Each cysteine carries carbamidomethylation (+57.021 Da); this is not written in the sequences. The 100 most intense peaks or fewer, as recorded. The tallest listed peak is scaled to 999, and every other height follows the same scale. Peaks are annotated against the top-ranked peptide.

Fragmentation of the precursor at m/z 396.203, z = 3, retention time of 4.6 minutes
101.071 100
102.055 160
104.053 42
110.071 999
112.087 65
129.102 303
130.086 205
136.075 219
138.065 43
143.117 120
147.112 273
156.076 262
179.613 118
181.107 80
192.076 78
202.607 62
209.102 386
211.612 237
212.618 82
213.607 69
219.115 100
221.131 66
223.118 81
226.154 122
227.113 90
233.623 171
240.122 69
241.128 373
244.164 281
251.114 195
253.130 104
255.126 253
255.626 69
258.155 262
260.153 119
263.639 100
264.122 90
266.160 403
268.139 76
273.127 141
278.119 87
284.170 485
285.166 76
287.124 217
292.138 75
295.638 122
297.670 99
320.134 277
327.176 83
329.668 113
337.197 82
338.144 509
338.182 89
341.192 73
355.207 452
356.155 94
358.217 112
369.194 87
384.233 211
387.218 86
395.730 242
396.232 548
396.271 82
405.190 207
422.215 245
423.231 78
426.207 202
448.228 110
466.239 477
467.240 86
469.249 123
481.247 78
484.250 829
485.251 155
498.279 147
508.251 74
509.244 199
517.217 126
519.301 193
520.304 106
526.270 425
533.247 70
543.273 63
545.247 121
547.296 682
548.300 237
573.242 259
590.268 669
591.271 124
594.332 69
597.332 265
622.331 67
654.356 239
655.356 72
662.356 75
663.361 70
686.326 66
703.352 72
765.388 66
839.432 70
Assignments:
147.112 → y_1 +K
284.170 → y_2 +H
355.207 → y_3 +A
484.250 → y_4 +E
597.332 → y_5 +L
654.356 → y_6 +G
543.273 → y_9 2+ +RM(ox)Q
258.155 → b_2 +TR
405.190 → b_3 +M(ox)
533.247 → b_4 +Q
590.268 → b_5 +G
295.638 → b_5 2+
703.352 → b_6 +L
129.102 → y_1-H2O
130.086 → y_1-NH3
266.160 → y_2-H2O
337.197 → y_3-H2O
338.182 → y_3-NH3
466.239 → y_4-H2O
233.623 → y_4-H2O 2+
765.388 → y_7-NH3
241.128 → b_2-NH3
341.192 → b_3-CH4SO
469.249 → b_4-CH4SO
526.270 → b_5-CH4SO
573.242 → b_5-NH3
287.124 → b_5-NH3 2+
686.326 → b_6-NH3
839.432 → b_8-CH4SO
181.107 → int(AH-CO)
209.102 → int(AH)
320.134 → int(EAH-H2O)
338.144 → int(EAH)
101.071 → immonium Q
102.055 → immonium E
104.053 → immonium M
110.071 → immonium H
112.087 → immonium R-NH3
467.240 → y_4-H2O isotope
485.251 → y_4 isotope
591.271 → b_5 isotope
655.356 → y_6 isotope
Top hit: TRM(ox)QGLEAHK, probability 99%
Monoisotopic mass: 1185.5924 Da
Cleavages seen: 9 of 9
Protein's organism: Homo sapiens
Neutral mass: 1185.587 Da
Stretches of unproven order: none

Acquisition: The sample was prepared from Homo sapiens. Conditions of this sample: strain: HEK293; material: cells; extract: total proteome; method: SILAC labelling; fraction: 10. Digestion of the proteins employed trypsin. Fragmentation type: HCD.